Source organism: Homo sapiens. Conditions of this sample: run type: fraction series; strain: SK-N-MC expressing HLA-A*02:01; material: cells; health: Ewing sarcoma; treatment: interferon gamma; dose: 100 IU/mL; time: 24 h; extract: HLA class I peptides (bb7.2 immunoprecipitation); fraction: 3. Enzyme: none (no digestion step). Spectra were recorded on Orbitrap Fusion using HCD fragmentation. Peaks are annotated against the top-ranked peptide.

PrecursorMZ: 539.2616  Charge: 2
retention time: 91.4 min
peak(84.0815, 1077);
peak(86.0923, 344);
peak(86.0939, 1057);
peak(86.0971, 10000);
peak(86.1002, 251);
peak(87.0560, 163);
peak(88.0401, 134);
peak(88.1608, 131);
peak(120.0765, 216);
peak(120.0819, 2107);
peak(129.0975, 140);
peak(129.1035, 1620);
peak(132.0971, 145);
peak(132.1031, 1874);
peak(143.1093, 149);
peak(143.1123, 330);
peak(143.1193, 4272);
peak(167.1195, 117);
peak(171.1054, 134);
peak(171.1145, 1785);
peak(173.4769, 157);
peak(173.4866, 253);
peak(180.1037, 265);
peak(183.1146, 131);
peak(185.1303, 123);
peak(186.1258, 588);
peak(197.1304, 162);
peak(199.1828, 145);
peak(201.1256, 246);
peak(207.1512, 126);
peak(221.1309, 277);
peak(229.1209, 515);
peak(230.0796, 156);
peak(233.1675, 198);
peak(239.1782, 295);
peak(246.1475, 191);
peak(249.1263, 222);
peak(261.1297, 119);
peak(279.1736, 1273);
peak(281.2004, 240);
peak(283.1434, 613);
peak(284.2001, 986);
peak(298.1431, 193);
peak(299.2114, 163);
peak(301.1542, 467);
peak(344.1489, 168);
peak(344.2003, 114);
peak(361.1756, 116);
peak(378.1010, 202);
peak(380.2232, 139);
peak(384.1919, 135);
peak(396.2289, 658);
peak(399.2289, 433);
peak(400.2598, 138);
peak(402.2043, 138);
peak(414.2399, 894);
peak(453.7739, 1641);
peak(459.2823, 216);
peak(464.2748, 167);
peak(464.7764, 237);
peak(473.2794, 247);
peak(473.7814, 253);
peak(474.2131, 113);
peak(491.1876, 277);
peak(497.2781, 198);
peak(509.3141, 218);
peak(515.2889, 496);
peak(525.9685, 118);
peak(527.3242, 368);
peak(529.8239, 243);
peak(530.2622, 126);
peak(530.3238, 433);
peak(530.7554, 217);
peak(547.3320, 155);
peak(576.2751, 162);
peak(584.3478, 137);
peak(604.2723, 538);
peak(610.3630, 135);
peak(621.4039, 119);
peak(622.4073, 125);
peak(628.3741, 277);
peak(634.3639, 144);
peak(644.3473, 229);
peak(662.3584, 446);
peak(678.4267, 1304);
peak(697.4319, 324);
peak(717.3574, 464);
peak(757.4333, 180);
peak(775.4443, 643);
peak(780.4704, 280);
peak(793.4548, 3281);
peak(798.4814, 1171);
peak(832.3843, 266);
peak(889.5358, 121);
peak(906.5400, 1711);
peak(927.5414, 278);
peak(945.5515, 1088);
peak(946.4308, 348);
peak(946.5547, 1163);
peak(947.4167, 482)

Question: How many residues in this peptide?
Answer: 9 residues long.

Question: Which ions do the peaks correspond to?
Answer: y1 +I at 132.1031; y2 +N at 246.1475; y3 +D at 361.1756; b2 +LM(ox) at 261.1297; b4 +DD at 491.1876; b5 +L at 604.2723; b6 +L at 717.3574; b7 +D at 832.3843; b8 +N at 946.4308; y2-NH3 at 229.1209; y3-NH3 at 344.1489; y8-NH3 at 947.4167; b2-CH4SO at 197.1304; a5 at 576.2751; p-H2O²⁺ at 530.2622; p-NH3²⁺ at 530.7554; int M(ox)DD at 378.1010; L/I immonium at 86.0971; N immonium at 87.0560; D immonium at 88.0401

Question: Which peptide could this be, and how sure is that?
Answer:
1. LM(ox)DDLLDNI: very high